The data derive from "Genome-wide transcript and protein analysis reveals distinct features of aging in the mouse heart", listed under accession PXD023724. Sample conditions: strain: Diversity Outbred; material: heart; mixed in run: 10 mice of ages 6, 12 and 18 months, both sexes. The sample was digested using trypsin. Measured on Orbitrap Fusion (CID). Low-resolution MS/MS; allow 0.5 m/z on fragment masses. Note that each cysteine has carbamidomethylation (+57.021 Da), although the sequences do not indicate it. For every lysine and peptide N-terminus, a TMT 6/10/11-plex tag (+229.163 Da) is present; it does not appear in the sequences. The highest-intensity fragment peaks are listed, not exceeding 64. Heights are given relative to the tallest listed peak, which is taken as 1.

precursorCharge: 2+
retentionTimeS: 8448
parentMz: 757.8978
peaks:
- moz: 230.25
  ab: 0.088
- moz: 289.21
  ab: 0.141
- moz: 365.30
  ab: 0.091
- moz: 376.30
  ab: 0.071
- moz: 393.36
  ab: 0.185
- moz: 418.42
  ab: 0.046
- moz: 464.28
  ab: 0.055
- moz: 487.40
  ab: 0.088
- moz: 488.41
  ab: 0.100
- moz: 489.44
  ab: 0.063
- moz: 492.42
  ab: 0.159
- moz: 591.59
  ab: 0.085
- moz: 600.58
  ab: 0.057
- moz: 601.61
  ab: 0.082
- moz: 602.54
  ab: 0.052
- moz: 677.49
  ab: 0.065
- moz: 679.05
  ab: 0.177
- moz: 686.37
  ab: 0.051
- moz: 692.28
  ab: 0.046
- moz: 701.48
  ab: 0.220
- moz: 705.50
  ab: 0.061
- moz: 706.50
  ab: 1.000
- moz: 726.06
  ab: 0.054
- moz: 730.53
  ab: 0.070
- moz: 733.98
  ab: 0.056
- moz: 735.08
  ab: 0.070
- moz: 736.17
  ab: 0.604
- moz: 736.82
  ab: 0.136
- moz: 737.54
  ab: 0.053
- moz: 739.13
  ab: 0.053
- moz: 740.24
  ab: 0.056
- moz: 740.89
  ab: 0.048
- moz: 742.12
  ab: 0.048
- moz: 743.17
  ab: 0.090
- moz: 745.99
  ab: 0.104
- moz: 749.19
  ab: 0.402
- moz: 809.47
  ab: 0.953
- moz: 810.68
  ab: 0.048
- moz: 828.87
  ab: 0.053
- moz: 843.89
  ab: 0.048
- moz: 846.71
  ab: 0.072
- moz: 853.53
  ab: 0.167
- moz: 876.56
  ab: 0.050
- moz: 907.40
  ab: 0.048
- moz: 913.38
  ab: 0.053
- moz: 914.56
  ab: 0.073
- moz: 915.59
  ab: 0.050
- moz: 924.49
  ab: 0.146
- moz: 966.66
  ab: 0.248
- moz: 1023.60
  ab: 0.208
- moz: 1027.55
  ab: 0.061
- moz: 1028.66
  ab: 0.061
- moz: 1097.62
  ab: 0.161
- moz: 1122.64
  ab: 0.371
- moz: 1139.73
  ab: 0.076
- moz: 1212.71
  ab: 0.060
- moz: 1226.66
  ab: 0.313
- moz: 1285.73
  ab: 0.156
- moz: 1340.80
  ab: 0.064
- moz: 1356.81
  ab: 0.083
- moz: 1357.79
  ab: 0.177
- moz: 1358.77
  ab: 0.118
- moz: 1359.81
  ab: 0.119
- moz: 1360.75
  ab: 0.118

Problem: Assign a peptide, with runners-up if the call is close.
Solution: YVVDFLMENR
Posterior probability: 99%

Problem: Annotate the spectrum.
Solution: b4 at 706.50; y6 at 809.47; precursor-H2O++ at 749.19; y9 at 1122.64; b8 at 1226.66; b6 at 966.66; y8 at 1023.60; b1 at 393.36; b5 at 853.53; b7 at 1097.62; b2 at 492.42; y7 at 924.49; y2 at 289.21; a1 at 365.30; b3 at 591.59; b9 at 1340.80; a2 at 464.28; y7-NH3 at 907.40; y3 at 418.42